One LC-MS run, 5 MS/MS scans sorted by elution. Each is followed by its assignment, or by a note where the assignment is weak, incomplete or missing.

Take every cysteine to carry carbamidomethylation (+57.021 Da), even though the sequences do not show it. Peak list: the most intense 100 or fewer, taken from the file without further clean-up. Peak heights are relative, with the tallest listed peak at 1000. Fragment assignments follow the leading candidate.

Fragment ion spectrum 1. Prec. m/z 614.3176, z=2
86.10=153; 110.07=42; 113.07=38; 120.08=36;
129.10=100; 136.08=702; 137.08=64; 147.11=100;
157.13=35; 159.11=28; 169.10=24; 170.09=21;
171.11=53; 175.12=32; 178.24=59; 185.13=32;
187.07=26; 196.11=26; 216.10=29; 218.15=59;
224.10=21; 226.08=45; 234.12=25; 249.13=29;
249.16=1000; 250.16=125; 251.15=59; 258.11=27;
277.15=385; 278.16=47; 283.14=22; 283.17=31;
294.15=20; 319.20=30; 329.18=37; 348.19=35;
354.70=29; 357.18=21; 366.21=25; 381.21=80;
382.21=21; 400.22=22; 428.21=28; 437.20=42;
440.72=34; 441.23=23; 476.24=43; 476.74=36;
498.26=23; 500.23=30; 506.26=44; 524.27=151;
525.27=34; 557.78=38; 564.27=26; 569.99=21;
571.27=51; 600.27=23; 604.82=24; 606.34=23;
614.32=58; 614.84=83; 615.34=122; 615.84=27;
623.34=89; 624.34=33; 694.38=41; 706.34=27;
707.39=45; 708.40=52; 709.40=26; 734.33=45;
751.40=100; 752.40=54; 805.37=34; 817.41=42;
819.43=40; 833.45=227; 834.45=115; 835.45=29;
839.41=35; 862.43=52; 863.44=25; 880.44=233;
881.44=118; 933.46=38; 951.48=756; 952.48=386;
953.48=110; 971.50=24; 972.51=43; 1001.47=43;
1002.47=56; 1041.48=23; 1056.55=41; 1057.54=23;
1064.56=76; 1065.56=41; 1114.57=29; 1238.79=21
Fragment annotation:
m/z 249.16: a2
m/z 951.48: y9
m/z 136.08: imm(Y)
m/z 952.48: y9 isotope
m/z 277.15: b2
m/z 880.44: y8
m/z 86.10: imm(L/I)
m/z 524.27: y4
m/z 250.16: a2 isotope
m/z 881.44: y8 isotope
m/z 953.48: y9 2nd isotope
m/z 129.10: y1-18
m/z 751.40: y7
m/z 147.11: y1
m/z 623.34: y5
m/z 381.21: y3
m/z 1064.56: y10
m/z 137.08: imm(Y) isotope
m/z 218.15: y2
m/z 614.32: parent^2+
m/z 752.40: y7 isotope
m/z 171.11: internal AV
m/z 862.43: y8-18
m/z 278.16: b2 isotope
m/z 506.26: y4-18
m/z 476.24: y9^2+
m/z 694.38: y6
m/z 1065.56: y10 isotope
m/z 933.46: y9-18
m/z 476.74: y9^2+ isotope
m/z 348.19: b3
m/z 157.13: internal LA-28
m/z 440.72: y8^2+
m/z 525.27: y4 isotope
m/z 624.34: y5 isotope
m/z 185.13: internal LA
m/z 258.11: internal AEG
m/z 187.07: internal EG
m/z 863.44: y8-18 isotope
m/z 441.23: y8^2+ isotope
m/z 382.21: y3 isotope
m/z 357.18: internal EGAV
Candidate: YLAEGAVE(me)YAK (very likely)
Modifications: methylation on E8
Formula: C57H86N12O18
Monoisotopic mass: 1226.6183 Da
Matched intensity: 71%
Measured neutral mass: 1226.621 Da
Stretches of unproven order: none

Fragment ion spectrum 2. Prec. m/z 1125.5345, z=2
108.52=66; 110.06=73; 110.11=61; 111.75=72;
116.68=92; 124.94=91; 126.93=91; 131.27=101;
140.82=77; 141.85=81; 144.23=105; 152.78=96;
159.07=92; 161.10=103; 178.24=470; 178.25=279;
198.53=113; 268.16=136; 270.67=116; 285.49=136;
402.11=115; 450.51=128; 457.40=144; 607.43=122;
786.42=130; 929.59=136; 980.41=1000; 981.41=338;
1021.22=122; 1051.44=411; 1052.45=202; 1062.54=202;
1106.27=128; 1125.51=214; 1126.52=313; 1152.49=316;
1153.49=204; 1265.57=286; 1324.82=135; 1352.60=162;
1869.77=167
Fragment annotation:
m/z 980.41: y8
m/z 1051.44: y9
m/z 981.41: y8 isotope
m/z 1152.49: y10
m/z 1265.57: y11
m/z 1153.49: y10 isotope
m/z 1052.45: y9 isotope
m/z 1352.60: y12
m/z 268.16: b3
Candidate: LGPLTSSNQSLTAPTSNNEM(diox)R (long shot)
Measured neutral mass: 2249.054 Da

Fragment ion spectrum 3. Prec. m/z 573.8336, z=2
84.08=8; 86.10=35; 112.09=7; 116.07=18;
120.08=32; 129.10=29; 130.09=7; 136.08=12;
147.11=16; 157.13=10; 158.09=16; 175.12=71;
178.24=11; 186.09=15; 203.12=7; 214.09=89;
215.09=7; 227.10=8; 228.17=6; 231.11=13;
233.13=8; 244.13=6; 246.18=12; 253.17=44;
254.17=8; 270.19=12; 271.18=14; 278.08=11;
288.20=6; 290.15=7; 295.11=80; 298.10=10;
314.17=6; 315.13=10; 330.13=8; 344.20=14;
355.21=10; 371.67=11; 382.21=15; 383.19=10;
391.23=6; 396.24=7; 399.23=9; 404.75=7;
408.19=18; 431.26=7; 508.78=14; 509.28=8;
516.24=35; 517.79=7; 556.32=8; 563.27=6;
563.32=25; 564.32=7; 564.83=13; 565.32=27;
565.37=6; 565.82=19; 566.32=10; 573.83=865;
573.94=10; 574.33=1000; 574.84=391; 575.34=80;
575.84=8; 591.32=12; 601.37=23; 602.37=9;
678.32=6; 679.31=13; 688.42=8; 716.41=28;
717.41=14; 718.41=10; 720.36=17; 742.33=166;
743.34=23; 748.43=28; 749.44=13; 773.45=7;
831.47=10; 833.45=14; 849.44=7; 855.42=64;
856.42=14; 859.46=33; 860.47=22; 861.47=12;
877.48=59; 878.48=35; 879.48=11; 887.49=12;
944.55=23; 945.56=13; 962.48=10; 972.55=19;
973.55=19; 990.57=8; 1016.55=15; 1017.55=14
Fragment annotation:
m/z 574.33: parent^2+ isotope
m/z 573.83: parent^2+
m/z 574.84: parent^2+ 2nd isotope
m/z 575.34: parent^2+ 3rd isotope
m/z 175.12: y1
m/z 877.48: y7
m/z 253.17: b2-17
m/z 878.48: y7 isotope
m/z 86.10: imm(L/I)
m/z 859.46: b7
m/z 120.08: imm(F)
m/z 748.43: y6
m/z 716.41: b6
m/z 565.32: parent-17^2+
m/z 601.37: y5
m/z 944.55: a8
m/z 860.47: b7 isotope
m/z 565.82: parent-17^2+ isotope
m/z 973.55: b8 isotope
m/z 972.55: b8
m/z 158.09: y1-17
m/z 1016.55: y8-17
m/z 382.21: b3-17
m/z 271.18: y2-17
m/z 717.41: b6 isotope
m/z 508.78: y8-17^2+
m/z 1017.55: y8-17 isotope
m/z 564.83: parent-18^2+
m/z 945.56: a8 isotope
m/z 749.44: y6 isotope
m/z 270.19: b2
m/z 861.47: b7 2nd isotope
m/z 879.48: y7 2nd isotope
m/z 566.32: parent-17^2+ 2nd isotope
m/z 831.47: a7
m/z 718.41: b6 2nd isotope
m/z 602.37: y5 isotope
m/z 399.23: b3
m/z 509.28: y8-17^2+ isotope
m/z 688.42: a6
m/z 254.17: b2-17 isotope
m/z 431.26: y3
m/z 112.09: imm(R-17)
m/z 314.17: internal GLE(me)
m/z 288.20: y2
Candidate: LREFGLE(me)LR (very likely)
Modifications: methylation on E7
Formula: C52H87N15O14
Monoisotopic mass: 1145.6557 Da
Matched intensity: 76%
Measured neutral mass: 1145.653 Da
Stretches of unproven order: L1-R2, G5-L6

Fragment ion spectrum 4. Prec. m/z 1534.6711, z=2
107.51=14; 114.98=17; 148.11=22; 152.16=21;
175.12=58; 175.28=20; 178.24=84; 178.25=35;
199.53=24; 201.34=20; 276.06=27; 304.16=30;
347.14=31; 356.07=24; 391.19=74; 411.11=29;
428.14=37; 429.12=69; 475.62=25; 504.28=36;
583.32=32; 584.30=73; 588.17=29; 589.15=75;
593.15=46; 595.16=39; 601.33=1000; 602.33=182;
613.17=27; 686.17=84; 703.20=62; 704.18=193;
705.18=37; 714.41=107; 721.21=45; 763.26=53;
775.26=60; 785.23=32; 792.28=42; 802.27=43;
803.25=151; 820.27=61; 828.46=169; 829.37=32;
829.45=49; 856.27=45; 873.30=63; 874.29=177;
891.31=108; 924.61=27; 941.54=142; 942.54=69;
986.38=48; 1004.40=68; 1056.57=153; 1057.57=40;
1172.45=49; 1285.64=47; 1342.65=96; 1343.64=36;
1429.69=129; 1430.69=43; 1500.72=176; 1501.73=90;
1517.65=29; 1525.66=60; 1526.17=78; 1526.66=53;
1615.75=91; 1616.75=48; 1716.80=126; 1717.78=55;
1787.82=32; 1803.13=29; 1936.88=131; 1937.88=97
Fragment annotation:
m/z 601.33: y5
m/z 704.18: b6-17
m/z 602.33: y5 isotope
m/z 874.29: b8-17
m/z 1500.72: y14
m/z 828.46: y7
m/z 1056.57: y9
m/z 803.25: b7-17
m/z 941.54: y8
m/z 1936.88: y18
m/z 1429.69: y13
m/z 1716.80: y16
m/z 891.31: b8
m/z 714.41: y6
m/z 1937.88: y18 isotope
m/z 1342.65: y12
m/z 1615.75: y15
m/z 1501.73: y14 isotope
m/z 1526.17: parent-18^2+ isotope
m/z 589.15: b5-17
m/z 391.19: y3
m/z 584.30: y5-17
m/z 429.12: b4-17
m/z 942.54: y8 isotope
m/z 1004.40: b9
m/z 873.30: b8-18
m/z 703.20: b6-18
m/z 820.27: b7
m/z 1525.66: parent-18^2+
m/z 175.12: y1
m/z 1526.66: parent-18^2+ 2nd isotope
m/z 829.45: y7 isotope
m/z 1172.45: b11-17
m/z 986.38: b9-18
m/z 1616.75: y15 isotope
m/z 1285.64: y11
m/z 721.21: b6
m/z 802.27: b7-18
m/z 1430.69: y13 isotope
m/z 792.28: a7
m/z 1057.57: y9 isotope
m/z 705.18: b6-17 isotope
m/z 428.14: b4-18
m/z 504.28: y4
m/z 1343.64: y12 isotope
m/z 583.32: y5-18
m/z 304.16: y2
m/z 588.17: b5-18
m/z 276.06: internal DC
Candidate: QN(deam)SDCDVAIQGYTDASGNDDINIPLSER (near certain)
Modifications: deamidation on N2
Formula: C124H194N36O53S
Monoisotopic mass: 3067.3313 Da
Matched intensity: 84%
Measured neutral mass: 3067.328 Da
Stretches of unproven order: Q1-D6, G11-Y12, N18-D19

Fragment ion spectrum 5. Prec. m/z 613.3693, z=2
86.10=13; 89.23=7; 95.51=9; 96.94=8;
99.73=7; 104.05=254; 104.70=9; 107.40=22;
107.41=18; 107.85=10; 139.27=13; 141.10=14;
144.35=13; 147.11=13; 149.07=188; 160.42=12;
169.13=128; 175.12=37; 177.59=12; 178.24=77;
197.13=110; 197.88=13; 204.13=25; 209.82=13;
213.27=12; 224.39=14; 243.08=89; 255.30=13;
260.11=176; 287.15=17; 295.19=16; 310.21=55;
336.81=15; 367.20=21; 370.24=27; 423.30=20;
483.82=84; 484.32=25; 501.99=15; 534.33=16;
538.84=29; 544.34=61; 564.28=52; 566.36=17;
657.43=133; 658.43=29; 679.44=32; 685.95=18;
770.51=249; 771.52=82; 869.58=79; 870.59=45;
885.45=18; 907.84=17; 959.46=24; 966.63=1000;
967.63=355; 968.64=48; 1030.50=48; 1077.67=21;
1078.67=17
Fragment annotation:
m/z 966.63: y8
m/z 967.63: y8 isotope
m/z 104.05: imm(M)
m/z 770.51: y6
m/z 260.11: b2
m/z 657.43: y5
m/z 169.13: internal PV-28
m/z 197.13: internal PV
m/z 243.08: b2-17
m/z 483.82: y8^2+
m/z 771.52: y6 isotope
m/z 869.58: y7
m/z 544.34: y4
m/z 310.21: internal PVL
m/z 968.64: y8 2nd isotope
m/z 870.59: y7 isotope
m/z 175.12: y1
m/z 679.44: internal PVLLE(me)I
m/z 658.43: y5 isotope
m/z 538.84: y9-18^2+
m/z 370.24: internal LLE(me)
m/z 484.32: y8^2+ isotope
m/z 1077.67: y9-17
m/z 423.30: internal PVLL
m/z 566.36: internal PVLLE(me)
m/z 1078.67: y9-17 isotope
m/z 86.10: imm(L/I)
Candidate: MQPVLLE(me)IIR (very likely)
Modifications: methylation on E7
Formula: C56H100N14O14S
Monoisotopic mass: 1224.7264 Da
Matched intensity: 80%
Measured neutral mass: 1224.724 Da
Stretches of unproven order: M1-Q2, E7-I9

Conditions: The sample under study is from Prevotella intermedia ATCC 25611 = DSM 20706. Sample conditions: strain: ATCC 25611; medium: brain-heart infusion and tryptic soy broth with hemin, vitamin K and cysteine; time: 24 h growth. Cleaved with trypsin. The instrument in this experiment was Orbitrap Fusion Lumos; ions were fragmented by HCD.